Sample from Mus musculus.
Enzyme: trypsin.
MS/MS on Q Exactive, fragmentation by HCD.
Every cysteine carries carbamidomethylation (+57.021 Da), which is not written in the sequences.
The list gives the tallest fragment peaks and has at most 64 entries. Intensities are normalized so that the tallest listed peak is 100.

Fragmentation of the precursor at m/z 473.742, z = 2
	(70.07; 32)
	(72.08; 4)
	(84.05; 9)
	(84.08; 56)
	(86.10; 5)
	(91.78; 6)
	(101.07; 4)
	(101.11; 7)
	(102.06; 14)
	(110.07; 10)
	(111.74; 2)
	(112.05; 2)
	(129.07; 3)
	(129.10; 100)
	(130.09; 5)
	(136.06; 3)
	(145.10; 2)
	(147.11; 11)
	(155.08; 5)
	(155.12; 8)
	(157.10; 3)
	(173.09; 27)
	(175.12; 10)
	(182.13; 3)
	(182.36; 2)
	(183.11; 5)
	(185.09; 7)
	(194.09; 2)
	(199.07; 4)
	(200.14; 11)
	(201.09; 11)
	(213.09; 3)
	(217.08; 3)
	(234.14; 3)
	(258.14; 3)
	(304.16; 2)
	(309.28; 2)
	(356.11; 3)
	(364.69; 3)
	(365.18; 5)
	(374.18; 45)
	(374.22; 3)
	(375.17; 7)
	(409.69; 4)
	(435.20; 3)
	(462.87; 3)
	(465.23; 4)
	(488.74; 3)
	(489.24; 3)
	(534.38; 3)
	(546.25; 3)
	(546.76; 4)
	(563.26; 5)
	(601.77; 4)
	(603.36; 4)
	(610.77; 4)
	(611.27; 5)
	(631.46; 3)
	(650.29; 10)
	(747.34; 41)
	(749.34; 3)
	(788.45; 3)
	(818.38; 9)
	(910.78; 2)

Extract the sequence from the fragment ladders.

With m/z 473.742 and charge 2+, the precursor has a neutral mass of 945.469 Da.

Stepping through the y ions from the C-terminus, beginning from water plus a proton (19.018):
y1 175.12: +156.10 = R
y2 304.16: +129.04 = E
y3 435.20: +131.04 = M
y4 563.26: +128.06 = Q
y5 650.29: +87.03 = S
y6 747.34: +97.05 = P
y7 818.38: +71.04 = A
From the final y ion to the full peptide (MH+): 128.10 = K

matched_peptide = KAPSQMER; calculated_mass = 945.470 Da.

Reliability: 99%
Fragment assignments:
- y1, 175.12
- y2, 304.16
- y3, 435.20
- y4, 563.26
- y5, 650.29
- y6, 747.34
- y6++, 374.18
- y7, 818.38
- y7++, 409.69
- b2, 200.14
- b2-H2O, 182.13
- b2-NH3, 183.11
- a1, 101.11
- p-NH3++, 465.23
- Imm-P, 70.07
- Imm-E-H2O, 84.05
- Imm-K-NH3, 84.08
- Imm-Q, 101.07
- Imm-E, 102.06